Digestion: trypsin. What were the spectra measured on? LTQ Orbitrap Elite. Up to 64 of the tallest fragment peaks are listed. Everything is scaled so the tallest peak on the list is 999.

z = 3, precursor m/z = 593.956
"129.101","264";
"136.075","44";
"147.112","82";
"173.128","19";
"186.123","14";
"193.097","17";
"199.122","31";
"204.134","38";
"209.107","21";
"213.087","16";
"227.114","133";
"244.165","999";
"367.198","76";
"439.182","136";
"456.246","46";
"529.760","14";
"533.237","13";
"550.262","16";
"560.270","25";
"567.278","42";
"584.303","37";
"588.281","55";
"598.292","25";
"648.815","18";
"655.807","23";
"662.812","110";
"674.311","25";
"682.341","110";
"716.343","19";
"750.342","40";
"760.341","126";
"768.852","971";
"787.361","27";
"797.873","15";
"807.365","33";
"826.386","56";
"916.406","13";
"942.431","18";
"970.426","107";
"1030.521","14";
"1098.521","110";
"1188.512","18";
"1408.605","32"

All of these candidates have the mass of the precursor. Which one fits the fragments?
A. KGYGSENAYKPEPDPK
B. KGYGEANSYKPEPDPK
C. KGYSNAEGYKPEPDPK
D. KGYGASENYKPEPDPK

C, namely KGYSNAEGYKPEPDPK.

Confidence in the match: very strong
Marked peaks: 129.101 = y(1)-H2O, 136.075 = imm(Y), 147.112 = y(1), 186.123 = b(2), 213.087 = int. PD, 244.165 = y(2), 439.182 = int. PEPD, 456.246 = y(4), 533.237 = b(5)-NH3, 550.262 = b(5), 567.278 = y(5)-H2O, 588.281 = precursor-NH3 3+, 598.292 = b(11) 2+, 662.812 = b(12) 2+, 682.341 = y(6), 716.343 = y(13) 2+, 750.342 = b(7), 760.341 = b(14)-NH3 2+, 768.852 = b(14) 2+, 797.873 = y(14) 2+, 807.365 = b(8), 826.386 = y(15) 2+, 942.431 = a(9), 970.426 = b(9), 1030.521 = y(9), 1098.521 = b(10)